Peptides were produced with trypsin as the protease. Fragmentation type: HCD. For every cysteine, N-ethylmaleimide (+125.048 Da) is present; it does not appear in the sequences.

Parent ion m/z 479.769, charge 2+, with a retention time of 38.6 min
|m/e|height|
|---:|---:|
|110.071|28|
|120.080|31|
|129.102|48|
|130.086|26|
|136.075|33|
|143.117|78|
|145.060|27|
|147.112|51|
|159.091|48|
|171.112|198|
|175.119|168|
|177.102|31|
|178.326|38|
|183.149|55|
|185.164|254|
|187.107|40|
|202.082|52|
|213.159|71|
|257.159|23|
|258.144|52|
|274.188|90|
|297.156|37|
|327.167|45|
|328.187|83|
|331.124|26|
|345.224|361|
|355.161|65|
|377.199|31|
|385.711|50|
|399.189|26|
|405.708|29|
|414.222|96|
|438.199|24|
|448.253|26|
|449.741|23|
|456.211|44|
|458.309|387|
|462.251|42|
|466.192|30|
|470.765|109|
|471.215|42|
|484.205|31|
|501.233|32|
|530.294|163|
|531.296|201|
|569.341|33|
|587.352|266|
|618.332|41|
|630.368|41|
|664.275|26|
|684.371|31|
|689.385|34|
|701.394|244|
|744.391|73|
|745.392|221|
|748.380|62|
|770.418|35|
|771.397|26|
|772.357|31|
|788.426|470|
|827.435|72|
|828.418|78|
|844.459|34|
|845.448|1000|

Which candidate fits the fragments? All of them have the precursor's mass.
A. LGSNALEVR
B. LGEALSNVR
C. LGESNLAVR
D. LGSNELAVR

Answer: D, LGSNELAVR. A count of matched b and y ions gives 8 for A, 5 for B, 8 for C and 11 for D.

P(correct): 0.99
Fragment matches: 143.117: a2, 145.060: internal GS, 171.112: b2, 175.119: y1, 202.082: internal SN, 257.159: y2-NH3, 258.144: b3, 274.188: y2, 331.124: internal SNE, 345.224: y3, 355.161: b4-NH3, 385.711: y7-H2O++, 414.222: y8-H2O++, 458.309: y4, 470.765: prec-H2O++, 484.205: b5-NH3, 501.233: b5, 569.341: y5-H2O, 587.352: y5, 684.371: y6-NH3, 701.394: y6, 770.418: y7-H2O, 771.397: y7-NH3, 788.426: y7, 827.435: y8-H2O, 828.418: y8-NH3, 845.448: y8